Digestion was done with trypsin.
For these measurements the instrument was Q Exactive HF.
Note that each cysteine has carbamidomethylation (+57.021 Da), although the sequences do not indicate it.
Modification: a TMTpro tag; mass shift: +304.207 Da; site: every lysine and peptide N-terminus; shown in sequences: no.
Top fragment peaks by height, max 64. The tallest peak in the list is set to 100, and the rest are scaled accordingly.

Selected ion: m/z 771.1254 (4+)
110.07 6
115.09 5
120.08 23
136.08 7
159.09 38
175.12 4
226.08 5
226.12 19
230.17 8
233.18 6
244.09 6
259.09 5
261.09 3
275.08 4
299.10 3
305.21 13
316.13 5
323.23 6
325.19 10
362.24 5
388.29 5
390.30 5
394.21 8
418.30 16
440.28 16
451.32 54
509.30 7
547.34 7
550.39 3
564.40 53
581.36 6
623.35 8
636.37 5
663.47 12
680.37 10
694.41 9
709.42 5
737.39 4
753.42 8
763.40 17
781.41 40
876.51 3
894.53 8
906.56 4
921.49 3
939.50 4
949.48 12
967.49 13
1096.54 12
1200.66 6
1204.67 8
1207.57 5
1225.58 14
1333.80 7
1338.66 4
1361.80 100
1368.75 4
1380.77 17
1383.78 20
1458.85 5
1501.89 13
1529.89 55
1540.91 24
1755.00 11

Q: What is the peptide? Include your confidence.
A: GFNGTWEELCNSSEMENEVLK, probability 99%

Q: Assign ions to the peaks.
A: 451.32 y1, 564.40 y2, 781.41 b5, 159.09 imm W, 120.08 imm F, 763.40 b5-H2O, 1225.58 b8, 305.21 tag ion, 967.49 b6, 663.47 y3, 1096.54 b7, 949.48 b6-H2O, 680.37 b4, 623.35 b3, 753.42 a5, 509.30 b2, 362.24 b1, 1207.57 b8-H2O, 906.56 y5, 939.50 a6, 1338.66 b9

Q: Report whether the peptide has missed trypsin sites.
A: No missed cleavages.

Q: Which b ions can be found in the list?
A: b1, b2, b3, b4, b5, b6, b7, b8 and b9.

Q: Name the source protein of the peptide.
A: Fatty acid CoA ligase Acsl3 (Acsl3, Q63151), residues 640 to 660.

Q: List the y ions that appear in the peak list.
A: y1, y2, y3 and y5.